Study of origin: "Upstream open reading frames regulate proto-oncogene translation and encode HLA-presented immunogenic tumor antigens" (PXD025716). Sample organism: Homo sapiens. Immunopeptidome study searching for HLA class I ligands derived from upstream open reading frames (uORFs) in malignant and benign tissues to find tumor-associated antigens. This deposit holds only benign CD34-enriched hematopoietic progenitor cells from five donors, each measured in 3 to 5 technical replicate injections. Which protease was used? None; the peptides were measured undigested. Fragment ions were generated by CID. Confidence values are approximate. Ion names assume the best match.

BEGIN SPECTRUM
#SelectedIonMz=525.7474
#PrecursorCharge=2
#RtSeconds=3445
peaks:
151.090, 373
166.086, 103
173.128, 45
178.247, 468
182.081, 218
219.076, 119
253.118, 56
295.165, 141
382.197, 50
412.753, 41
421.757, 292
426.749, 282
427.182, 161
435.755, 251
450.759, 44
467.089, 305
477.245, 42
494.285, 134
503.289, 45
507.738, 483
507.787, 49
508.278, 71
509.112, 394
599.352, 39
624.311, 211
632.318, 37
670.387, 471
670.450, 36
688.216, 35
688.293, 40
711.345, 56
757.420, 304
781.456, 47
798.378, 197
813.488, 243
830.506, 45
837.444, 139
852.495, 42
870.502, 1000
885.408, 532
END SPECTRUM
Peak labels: 885.408 b8 | 624.311 b5 | 798.378 b7 | 427.182 y4 | 166.086 y1 | 711.345 b6 | 253.118 y2 | 477.245 b4 | 688.293 y6
Possible sequences: {"KSFNFSSSF": "99%"}
Molecular formula: C49H67N11O15 | Monoisotopic mass: 1049.4818 Da | Error: -1.5 ppm | Matched intensity: 18% | Bond coverage: 6 of 8 | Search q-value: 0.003 | Protein's organism: Homo sapiens | Observed mass: 1049.480 Da
Probably mixed in: LTDRLASLY [z=2] - 182.081 y1 | 295.165 y2 | 382.197 y3 | 599.352 b5 | 670.387 b6 | 757.420 b7 | 837.444 y7 | 870.502 b8